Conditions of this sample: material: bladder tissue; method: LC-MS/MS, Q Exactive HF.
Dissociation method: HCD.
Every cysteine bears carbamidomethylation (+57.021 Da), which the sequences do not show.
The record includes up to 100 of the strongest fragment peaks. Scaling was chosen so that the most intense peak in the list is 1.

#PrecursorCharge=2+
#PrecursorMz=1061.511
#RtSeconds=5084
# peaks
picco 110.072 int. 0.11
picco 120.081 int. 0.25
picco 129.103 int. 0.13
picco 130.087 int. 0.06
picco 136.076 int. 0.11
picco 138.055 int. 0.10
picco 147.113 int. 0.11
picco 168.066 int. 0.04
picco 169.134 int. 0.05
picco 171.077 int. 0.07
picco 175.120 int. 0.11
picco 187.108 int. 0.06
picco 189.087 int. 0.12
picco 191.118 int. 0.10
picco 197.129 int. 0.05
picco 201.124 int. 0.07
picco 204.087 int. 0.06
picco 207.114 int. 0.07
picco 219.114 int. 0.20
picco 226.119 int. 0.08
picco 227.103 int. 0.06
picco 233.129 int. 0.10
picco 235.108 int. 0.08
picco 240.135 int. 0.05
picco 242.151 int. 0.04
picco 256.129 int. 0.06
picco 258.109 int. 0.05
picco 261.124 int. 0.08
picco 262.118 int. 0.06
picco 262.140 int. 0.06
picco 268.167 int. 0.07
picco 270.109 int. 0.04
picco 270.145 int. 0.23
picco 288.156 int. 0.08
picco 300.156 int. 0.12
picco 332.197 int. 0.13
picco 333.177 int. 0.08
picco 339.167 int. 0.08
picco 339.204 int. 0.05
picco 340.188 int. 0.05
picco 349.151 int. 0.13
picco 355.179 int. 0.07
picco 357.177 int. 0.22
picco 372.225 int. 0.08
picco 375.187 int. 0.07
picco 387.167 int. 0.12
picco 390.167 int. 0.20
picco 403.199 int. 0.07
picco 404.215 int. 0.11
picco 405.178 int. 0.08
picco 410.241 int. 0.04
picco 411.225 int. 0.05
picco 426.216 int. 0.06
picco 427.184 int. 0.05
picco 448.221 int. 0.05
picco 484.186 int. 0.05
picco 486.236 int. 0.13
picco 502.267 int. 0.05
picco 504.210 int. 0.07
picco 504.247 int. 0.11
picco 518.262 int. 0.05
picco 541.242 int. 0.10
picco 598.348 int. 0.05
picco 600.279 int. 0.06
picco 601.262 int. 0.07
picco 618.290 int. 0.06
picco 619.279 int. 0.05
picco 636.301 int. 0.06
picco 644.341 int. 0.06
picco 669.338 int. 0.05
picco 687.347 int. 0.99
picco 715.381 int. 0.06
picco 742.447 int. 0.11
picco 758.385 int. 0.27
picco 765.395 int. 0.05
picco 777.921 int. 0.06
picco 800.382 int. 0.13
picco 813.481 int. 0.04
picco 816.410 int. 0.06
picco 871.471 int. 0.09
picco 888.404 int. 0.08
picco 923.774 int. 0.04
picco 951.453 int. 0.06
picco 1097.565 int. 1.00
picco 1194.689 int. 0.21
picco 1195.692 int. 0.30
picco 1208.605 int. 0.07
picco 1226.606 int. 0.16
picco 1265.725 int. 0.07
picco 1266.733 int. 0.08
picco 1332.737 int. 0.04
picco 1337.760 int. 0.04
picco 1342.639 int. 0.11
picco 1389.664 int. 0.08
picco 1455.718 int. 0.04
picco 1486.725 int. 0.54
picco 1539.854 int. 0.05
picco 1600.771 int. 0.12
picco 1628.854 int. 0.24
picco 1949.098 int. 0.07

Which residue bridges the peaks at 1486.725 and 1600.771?
Difference 114.046, in line with asparagine (N) (residue mass 114.043).

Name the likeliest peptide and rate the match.
STVSFNPYEPELAPWAADK, 0.99

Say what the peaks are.
1097.565 y(10)+ | 687.347 y(6)+ | 1486.725 y(13)+ | 758.385 y(7)+ | 120.081 immonium F | 270.145 b(3)-H2O+ | 357.177 b(4)-H2O+ | 390.167 internal PYE | 1226.606 y(11)+ | 129.103 y(1)-H2O+ | 349.151 internal SFN | 189.087 b(2)+ | 1600.771 y(14)+ | 136.076 immonium Y | 504.247 b(5)-H2O+ | 404.215 y(4)+ | 147.113 y(1)+ | 541.242 internal PWAAD | 233.129 internal PY-CO | 871.471 y(8)+ | 333.177 y(3)+ | 1389.664 y(12)+ | 235.108 internal SF | 288.156 b(3)+ | 261.124 internal PY | 207.114 internal SF-CO | 375.187 b(4)+ | 504.210 internal NPYE | 355.179 internal APW | 1208.605 y(11)-H2O+ | 171.077 b(2)-H2O+ | 201.124 internal TV | 636.301 b(6)+ | 227.103 internal EP | 426.216 internal APWA | 618.290 b(6)-H2O+ | 262.118 internal FN | 130.087 y(1)-NH3+ | 187.108 internal VS | 262.140 y(2)+ | 411.225 internal PELA | 258.109 internal AAD | 448.221 internal VSFN | 619.279 b(6)-NH3+ | 669.338 y(6)-H2O+ | 340.188 internal PEL
Likely co-fragmented peptide: AFLADPSAFVAAAPVAAATTAAPAAAAAPAKVEAK (3+), giving 219.114 b(2)+ | 332.197 b(3)+ | 518.262 b(5)+ | 742.447 y(7)+ | 813.481 y(8)+ | 1194.689 y(13)+ | 1265.725 y(14)+